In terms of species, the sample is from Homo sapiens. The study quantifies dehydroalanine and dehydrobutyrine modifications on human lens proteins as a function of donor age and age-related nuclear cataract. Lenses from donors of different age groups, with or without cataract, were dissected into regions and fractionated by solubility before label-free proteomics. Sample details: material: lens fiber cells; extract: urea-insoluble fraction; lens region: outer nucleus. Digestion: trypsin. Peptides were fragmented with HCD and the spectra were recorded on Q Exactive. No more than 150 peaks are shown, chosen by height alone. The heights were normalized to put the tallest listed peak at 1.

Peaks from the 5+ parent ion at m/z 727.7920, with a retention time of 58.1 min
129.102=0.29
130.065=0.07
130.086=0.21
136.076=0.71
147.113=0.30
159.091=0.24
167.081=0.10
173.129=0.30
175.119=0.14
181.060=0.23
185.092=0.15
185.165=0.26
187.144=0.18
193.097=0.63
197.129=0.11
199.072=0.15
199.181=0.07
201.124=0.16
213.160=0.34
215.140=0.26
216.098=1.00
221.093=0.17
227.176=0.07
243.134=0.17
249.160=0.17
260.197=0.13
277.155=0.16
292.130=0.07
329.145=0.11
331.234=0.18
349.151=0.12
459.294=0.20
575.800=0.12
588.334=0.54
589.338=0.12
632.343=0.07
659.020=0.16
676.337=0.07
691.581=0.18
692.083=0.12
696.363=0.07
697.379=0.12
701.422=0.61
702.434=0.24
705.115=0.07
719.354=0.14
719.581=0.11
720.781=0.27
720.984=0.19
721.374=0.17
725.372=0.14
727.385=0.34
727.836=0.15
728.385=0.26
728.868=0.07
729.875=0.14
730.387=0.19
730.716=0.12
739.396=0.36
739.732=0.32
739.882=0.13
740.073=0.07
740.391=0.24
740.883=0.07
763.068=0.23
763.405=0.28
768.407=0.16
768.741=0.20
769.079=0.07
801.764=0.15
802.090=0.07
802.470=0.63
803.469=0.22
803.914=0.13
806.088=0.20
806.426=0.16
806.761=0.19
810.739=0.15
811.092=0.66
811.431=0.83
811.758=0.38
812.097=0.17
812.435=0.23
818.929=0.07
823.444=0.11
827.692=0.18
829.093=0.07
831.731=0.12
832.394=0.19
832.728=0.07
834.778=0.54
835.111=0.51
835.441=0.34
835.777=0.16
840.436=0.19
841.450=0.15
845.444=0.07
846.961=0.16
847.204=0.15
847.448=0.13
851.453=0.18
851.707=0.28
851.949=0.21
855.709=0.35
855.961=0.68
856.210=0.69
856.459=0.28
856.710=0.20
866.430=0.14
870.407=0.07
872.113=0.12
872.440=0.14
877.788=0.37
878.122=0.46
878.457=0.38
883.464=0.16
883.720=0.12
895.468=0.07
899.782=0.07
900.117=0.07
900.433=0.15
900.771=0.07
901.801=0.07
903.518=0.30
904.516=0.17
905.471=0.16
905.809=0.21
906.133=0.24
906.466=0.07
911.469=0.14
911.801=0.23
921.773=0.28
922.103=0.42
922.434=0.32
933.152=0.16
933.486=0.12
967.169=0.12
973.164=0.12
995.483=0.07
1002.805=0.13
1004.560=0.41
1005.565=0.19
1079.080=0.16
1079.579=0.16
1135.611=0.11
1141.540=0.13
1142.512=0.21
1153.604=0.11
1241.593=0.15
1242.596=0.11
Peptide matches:
1) SQLEEGREVLSHLQAQRVELQ[+0.9840]AQTTTLEQAIK (very low, 35%)
2) SQLEEGREVLSHLQAQ[+0.9840]RVELQAQTTTLEQAIK (very low, 20%)
3) SQLEEGREVLSHLQAQRVELQAQ[+0.9840]TTTLEQAIK (very low, 20%)
4) SQLEEGREVLSHLQAQRVELQAQTTTLEQAIK selected as M+1 (very low, 10%)
Protein match: Filensin (BFSP1, Q12934); Position in protein: 223-254; Protein's organism: Homo sapiens; Precursor neutral mass: 3633.924 Da
Assignments under the best match:
y1-H2O	129.102
y1-NH3	130.086
y1	147.113
b2-NH3	199.072
b2	216.098
y2	260.197
Q[+0.9840]AQ internal	329.145
y3	331.234
y4	459.294
y5	588.334
y5 M+1	589.338
y6	701.422
b13^2+	739.882
b20^3+	768.407
b20^3+ M+1	768.741
b20^3+ M+2	769.079
y7	802.470
y7 M+1	803.469
b14^2+	803.914
b23^3+	877.788
b23^3+ M+1	878.122
b23^3+ M+2	878.457
y8	903.518
y8 M+1	904.516
b24^3+	911.469
b24^3+ M+1	911.801
y9	1004.560
y9 M+1	1005.565
y19^2+	1079.080
y19^2+ M+1	1079.579
y20^2+	1135.611